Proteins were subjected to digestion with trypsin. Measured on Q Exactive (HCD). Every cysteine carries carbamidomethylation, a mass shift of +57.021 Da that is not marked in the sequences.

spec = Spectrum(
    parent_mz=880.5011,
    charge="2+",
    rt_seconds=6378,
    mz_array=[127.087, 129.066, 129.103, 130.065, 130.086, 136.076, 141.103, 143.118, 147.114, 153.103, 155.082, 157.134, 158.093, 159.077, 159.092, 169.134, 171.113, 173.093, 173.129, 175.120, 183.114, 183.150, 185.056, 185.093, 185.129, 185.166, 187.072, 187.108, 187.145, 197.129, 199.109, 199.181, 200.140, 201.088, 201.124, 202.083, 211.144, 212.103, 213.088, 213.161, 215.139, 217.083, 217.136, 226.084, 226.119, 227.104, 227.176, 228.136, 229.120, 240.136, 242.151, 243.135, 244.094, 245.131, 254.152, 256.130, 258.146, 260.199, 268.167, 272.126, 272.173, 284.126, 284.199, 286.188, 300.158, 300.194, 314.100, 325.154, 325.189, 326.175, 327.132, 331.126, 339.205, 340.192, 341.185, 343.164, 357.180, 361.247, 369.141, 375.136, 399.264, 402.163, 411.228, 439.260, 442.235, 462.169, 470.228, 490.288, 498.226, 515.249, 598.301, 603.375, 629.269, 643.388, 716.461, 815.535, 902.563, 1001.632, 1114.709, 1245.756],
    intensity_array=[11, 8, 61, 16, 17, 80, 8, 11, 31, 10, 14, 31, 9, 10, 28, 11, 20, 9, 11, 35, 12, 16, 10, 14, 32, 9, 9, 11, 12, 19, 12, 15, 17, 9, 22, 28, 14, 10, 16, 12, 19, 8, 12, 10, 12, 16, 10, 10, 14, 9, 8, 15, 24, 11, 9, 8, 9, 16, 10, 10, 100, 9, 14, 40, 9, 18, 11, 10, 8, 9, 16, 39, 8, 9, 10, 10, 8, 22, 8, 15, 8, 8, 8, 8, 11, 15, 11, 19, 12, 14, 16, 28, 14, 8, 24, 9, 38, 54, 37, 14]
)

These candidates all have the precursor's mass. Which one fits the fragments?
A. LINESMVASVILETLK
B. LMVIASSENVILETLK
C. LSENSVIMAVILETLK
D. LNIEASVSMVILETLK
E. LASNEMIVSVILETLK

LASNEMIVSVILETLK, candidate E.

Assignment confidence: secure, 99%
Peak annotations: 129.10 (y1-H2O+); 130.09 (y1-NH3+); 147.11 (y1+); 157.13 (a2+); 185.13 (b2+); 254.15 (b3-H2O+); 260.20 (y2+); 300.19 (int(IVS)); 331.13 (int(SNE)); 361.25 (y3+); 375.14 (int(NEM)); 399.26 (int(IVSV)); 402.16 (int(ASNE)); 462.17 (int(SNEM)); 490.29 (y4+); 498.23 (b5-NH3+); 515.25 (b5+); 603.38 (y5+); 629.27 (b6-NH3+); 716.46 (y6+); 815.54 (y7+); 902.56 (y8+); 1001.63 (y9+); 1114.71 (y10+); 1245.76 (y11+)